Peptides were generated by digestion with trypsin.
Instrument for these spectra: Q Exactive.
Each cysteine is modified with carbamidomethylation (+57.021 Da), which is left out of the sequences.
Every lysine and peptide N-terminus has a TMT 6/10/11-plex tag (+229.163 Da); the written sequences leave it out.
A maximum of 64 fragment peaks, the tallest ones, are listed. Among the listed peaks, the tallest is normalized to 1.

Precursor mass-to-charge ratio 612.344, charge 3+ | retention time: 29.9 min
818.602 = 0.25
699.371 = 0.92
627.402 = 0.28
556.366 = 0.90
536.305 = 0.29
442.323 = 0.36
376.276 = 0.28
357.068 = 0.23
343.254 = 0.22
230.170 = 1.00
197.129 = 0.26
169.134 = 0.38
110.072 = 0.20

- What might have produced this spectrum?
  #1 LVNAQGQPVYCK | high, 99%

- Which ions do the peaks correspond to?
  376.276 [y1]; 536.305 [y2]; 699.371 [y3]; 343.254 [b1]; 442.323 [b2]; 556.366 [b3]; 627.402 [b4]; 169.134 [internal-PV-CO]; 197.129 [internal-PV]; 230.170 [intact tag]

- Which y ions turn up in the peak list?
  y1, y2 and y3.